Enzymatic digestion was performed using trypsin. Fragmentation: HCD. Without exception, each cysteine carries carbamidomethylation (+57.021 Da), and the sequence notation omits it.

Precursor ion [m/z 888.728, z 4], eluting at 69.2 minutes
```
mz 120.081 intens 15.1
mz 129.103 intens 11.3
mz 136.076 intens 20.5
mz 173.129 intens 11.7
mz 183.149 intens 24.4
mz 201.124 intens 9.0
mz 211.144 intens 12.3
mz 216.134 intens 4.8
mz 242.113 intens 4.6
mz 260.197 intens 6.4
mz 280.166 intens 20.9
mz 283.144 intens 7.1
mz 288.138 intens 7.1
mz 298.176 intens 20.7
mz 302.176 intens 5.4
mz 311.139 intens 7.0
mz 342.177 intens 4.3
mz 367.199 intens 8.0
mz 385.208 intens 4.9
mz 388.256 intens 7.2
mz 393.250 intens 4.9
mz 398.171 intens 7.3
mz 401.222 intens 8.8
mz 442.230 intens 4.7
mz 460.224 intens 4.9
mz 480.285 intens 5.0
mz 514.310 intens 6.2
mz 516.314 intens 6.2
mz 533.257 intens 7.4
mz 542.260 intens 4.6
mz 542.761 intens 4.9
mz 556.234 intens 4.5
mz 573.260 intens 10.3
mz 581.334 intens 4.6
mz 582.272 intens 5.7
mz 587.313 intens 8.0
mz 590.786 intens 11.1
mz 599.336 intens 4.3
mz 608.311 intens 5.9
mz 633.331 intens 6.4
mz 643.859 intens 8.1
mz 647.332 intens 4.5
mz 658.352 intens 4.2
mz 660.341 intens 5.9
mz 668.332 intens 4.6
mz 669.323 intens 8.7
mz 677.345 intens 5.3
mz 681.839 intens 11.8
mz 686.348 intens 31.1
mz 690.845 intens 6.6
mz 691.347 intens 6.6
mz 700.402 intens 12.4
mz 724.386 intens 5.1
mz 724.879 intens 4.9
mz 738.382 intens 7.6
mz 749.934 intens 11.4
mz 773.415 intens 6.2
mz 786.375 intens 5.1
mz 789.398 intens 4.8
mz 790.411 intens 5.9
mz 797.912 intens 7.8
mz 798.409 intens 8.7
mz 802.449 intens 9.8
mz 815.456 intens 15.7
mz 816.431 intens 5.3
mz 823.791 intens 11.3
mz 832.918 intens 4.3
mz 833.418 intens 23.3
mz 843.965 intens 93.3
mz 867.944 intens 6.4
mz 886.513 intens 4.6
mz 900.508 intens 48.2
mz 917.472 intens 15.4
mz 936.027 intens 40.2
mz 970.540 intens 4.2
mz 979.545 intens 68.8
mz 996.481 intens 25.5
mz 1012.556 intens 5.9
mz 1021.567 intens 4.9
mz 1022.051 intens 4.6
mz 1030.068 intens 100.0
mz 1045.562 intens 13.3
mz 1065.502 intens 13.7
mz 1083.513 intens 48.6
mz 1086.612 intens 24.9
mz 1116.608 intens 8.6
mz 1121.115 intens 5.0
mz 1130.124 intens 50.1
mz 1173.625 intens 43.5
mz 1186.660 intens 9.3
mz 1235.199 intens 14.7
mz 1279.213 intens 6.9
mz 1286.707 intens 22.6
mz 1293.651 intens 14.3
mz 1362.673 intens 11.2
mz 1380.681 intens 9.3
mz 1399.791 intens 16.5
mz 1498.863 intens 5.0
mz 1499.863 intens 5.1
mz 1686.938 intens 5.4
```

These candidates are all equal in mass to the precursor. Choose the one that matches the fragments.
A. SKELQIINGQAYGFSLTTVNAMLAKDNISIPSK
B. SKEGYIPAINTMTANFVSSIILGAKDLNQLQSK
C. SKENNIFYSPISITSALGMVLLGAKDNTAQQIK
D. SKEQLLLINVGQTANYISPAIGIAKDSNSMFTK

The answer is C. How many b and y ions match? 1 for A, 4 for B, 40 for C and 3 for D.

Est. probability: 99%
Fragment assignments:
1030.07 y20²⁺
843.97 y16²⁺
979.55 y19²⁺
1130.12 y22²⁺
1083.51 b9
900.51 y17²⁺
1173.63 y11
936.03 y18²⁺
686.35 b6
996.48 b8
1086.61 y21²⁺
183.15 internal PI-CO
833.42 b7
1286.71 y12
280.17 internal SPI-H2O
298.18 internal SPI
136.08 immonium Y
1399.79 y13
815.46 y15²⁺
917.47 y8
120.08 immonium F
1235.20 y24²⁺
1293.65 b11
1065.50 b9-H2O
1045.56 y9
700.40 y13²⁺
211.14 internal PI
681.84 b12-H2O²⁺
173.13 internal IS-CO
749.93 y14²⁺
129.10 y1-H2O
823.79 y24³⁺
1362.67 b12-H2O
590.79 b10²⁺
573.26 b5
802.45 y7
1186.66 y23²⁺
1380.68 b12
201.12 internal IS
401.22 internal LGMV
798.41 b14²⁺+i
669.32 b6-NH3
1116.61 y10
643.86 y12²⁺
587.31 y11²⁺
797.91 b14²⁺
738.38 b13-H2O²⁺
533.26 b9-H2O²⁺
398.17 internal FYS
388.26 y3
283.14 internal FY-CO
288.14 internal GMV
311.14 internal FY
690.85 b12²⁺
691.35 b12²⁺+i
260.20 y2
867.94 b16-H2O²⁺
516.31 y4
582.27 b10-NH3²⁺
1686.94 y16
1499.86 y14+i
1121.12 y22-H2O²⁺
1498.86 y14
542.76 b9²⁺+i
385.21 internal SPIS
789.40 b14-NH3²⁺
216.13 b2
542.26 b9²⁺
668.33 b6-H2O
556.23 b5-NH3
647.33 b11²⁺
832.92 b15-NH3²⁺
342.18 internal NNI
970.54 y19-H2O²⁺
658.35 a6